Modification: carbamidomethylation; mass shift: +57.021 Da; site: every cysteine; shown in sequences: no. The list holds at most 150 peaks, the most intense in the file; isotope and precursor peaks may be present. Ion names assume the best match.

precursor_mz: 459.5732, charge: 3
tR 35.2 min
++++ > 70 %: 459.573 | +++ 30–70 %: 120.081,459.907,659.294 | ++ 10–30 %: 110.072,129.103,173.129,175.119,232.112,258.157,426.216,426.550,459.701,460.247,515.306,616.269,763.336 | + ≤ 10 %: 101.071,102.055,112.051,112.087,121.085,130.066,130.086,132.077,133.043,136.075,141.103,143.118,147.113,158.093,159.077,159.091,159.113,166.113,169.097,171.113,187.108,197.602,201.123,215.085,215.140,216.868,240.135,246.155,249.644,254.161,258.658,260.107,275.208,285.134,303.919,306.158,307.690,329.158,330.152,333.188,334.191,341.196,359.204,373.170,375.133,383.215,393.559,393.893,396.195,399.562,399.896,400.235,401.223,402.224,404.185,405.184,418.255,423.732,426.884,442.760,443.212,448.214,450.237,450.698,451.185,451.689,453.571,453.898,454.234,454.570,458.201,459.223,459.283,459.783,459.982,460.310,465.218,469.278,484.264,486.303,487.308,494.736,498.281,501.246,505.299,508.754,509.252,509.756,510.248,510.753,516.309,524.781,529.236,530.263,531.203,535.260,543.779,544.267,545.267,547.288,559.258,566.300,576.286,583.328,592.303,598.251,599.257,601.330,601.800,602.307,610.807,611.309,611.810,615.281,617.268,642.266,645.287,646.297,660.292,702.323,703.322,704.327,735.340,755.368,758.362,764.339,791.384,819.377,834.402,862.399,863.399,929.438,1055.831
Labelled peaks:
175.119: y1 +R
166.113: y2++ +R
418.255: y3 +S
515.306: y4 +P
258.157: y4++
307.690: y5++ +V
524.781: y9++
610.807: y11++ +GN[Deamidated]
329.158: b3 +RGN[Deamidated]
529.236: b5 +EA
616.269: b6 +S
763.336: b7 +F
862.399: b8 +V
601.800: b11++ +PSR
158.093: y1-NH3
401.223: y3-NH3
498.281: y4-NH3
249.644: y4-NH3++
598.251: b6-H2O
373.170: b7-H2O++
501.246: a5
735.340: a7
453.571: parent-H2O+++
453.898: parent-NH3+++
459.573: parent+++
341.196: int. PSR
102.055: Imm-E
112.087: Imm-R-NH3
120.081: Imm-F
121.085: Imm-F isotope
258.658: y4++ isotope
454.234: parent-NH3+++ isotope
454.570: parent-NH3+++ 2nd isotope
459.907: parent+++ isotope
516.309: y4 isotope
599.257: b6-H2O isotope
602.307: b11++ isotope
611.309: y11++ isotope
611.810: y11++ 2nd isotope
617.268: b6 isotope
764.339: b7 isotope
863.399: b8 isotope
Candidate peptides: {"RGN[Deamidated]EASFVPSRR": "firm"}
Monoisotopic mass: 1375.6957 Da | Error: +1.5 ppm | Share of listed intensity explained: 42% | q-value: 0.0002 | From protein: Myosin-11 (Myh11, O08638) | Location: 1930-1941 | Protein's organism: Mus musculus | Stretches of unproven order: G2-N3, E4-A5

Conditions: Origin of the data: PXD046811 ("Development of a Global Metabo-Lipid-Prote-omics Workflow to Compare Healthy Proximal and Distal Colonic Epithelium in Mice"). Origin (species): Mus musculus. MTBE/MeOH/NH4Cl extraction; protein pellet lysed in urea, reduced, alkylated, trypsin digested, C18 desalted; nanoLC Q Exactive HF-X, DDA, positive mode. Experimental condition: genotype: wild type; health: healthy. The protease here was trypsin. For these measurements the instrument was Q Exactive HF-X and fragmentation was done by HCD.